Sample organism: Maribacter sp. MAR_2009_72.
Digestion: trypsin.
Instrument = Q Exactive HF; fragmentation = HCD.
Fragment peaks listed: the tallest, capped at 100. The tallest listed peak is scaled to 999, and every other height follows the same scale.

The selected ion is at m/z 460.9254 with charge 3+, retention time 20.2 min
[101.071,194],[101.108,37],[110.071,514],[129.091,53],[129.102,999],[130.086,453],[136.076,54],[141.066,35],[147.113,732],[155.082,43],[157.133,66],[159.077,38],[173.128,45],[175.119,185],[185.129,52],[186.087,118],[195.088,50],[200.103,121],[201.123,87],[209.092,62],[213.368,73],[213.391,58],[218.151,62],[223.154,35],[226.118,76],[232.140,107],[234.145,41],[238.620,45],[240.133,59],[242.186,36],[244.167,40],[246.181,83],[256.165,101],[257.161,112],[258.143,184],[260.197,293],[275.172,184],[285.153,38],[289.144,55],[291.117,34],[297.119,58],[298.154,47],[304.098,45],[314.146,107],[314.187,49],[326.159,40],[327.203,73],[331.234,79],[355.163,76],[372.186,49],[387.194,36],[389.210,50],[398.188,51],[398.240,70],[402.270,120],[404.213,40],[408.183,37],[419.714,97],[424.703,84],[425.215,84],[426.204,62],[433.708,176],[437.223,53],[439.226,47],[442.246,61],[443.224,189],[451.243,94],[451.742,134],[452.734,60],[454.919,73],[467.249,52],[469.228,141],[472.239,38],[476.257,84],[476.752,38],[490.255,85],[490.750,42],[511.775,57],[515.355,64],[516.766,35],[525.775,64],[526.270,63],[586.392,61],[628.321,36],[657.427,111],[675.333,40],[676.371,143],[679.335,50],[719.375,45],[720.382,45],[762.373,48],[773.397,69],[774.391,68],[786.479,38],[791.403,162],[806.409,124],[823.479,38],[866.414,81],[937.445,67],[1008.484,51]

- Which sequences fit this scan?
  HGNKGTEAAIAAIK
Assignment confidence: near certain, 99%

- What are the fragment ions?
  101.108 imm K; 110.071 imm H; 129.102 y1-H2O; 130.086 y1-NH3; 147.113 y1; 195.088 b2; 238.620 b5-H2O²⁺; 242.186 y2-H2O; 256.165 internal AAI; 260.197 y2; 289.144 b6-H2O²⁺; 291.117 b3-H2O; 298.154 b6²⁺; 327.203 internal AAIA; 331.234 y3; 398.188 b8²⁺; 402.270 y4; 424.703 b9-H2O²⁺; 433.708 b9²⁺; 437.223 b4; 454.919 p-H2O³⁺; 490.255 b10²⁺; 515.355 y5; 516.766 b11-H2O²⁺; 525.775 b11²⁺; 586.392 y6; 657.427 y7; 786.479 y8; 866.414 b9

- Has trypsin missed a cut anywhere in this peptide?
  Total missed: 1 (after K4).

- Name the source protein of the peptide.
  6,7-dimethyl-8-ribityllumazine synthase (ribH, A0ABY0UJA7, Maribacter dokdonensis), residues 141 to 154.

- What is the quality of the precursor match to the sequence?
  The calculated m/z is 460.9246, so the error is +1.6 ppm.

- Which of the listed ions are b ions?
  b2, b4, b6, b8, b9, b10 and b11.